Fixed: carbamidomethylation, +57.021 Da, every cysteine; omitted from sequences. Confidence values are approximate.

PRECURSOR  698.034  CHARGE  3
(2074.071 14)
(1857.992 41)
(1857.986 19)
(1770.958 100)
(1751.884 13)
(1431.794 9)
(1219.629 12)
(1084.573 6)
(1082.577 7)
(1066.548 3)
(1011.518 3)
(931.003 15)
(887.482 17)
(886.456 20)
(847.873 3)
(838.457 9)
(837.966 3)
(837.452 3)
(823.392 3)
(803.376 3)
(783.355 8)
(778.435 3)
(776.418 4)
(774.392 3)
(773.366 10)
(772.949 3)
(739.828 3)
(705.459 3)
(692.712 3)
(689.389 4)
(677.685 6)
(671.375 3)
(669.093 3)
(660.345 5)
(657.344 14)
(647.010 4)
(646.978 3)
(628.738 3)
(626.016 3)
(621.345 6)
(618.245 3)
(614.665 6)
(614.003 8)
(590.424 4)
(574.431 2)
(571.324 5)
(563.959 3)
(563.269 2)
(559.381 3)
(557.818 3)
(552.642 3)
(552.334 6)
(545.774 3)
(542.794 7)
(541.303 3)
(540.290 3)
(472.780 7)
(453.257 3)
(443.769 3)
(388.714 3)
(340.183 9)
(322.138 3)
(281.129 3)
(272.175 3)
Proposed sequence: AYSPELIVHPVLDSPEAVR [0.99]
Modified residues: none
Calculated monoisotopic mass: 2091.1001 Da
Explained intensity: 48%
Cleavages seen: 11 of 18
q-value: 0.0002
From protein: ATP-dependent (S)-NAD(P)H-hydrate dehydratase (NAXD, E1BNQ4)
Protein's organism: Bos taurus
Precursor neutral mass: 2091.080 Da
Peak labels: 322.14 = b3+, 340.18 = int. PEL, 552.33 = int. PELIV, 571.32 = y5+, 689.39 = int. PELIVH, 772.95 = y14++, 773.37 = y7+, 774.39 = b7+, 837.45 = y15++, 886.46 = y8+, 1082.58 = y10+, 1219.63 = y11+, 1431.79 = y13+, 1770.96 = y16+, 1857.99 = y17+

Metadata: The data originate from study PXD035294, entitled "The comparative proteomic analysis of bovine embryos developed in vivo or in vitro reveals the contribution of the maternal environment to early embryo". Biological source: Bos taurus. Proteolysis was carried out with trypsin. Source instrument: timsTOF.